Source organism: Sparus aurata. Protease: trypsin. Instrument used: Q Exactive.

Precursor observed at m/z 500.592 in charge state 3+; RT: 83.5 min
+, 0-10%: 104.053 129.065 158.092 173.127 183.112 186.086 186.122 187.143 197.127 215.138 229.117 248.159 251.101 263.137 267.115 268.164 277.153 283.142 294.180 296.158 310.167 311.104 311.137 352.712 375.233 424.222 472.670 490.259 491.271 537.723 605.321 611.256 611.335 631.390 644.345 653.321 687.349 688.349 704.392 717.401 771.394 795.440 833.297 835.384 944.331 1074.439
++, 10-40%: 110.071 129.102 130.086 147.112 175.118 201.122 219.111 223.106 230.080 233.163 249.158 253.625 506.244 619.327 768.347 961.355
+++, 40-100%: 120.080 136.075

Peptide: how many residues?
12 amino acid residues.

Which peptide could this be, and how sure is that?
HRPDLIDYDSLR
Confidence: 0.99

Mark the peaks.
110.071 -> imm(H), 136.075 -> imm(Y), 158.092 -> y1-NH3, 175.118 -> y1, 253.625 -> b4^2, 310.167 -> b5^2, 375.233 -> y3, 424.222 -> b7^2, 490.259 -> y4, 506.244 -> b4, 619.327 -> b5, 653.321 -> y5, 768.347 -> y6

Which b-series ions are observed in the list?
b4, b5 and b7.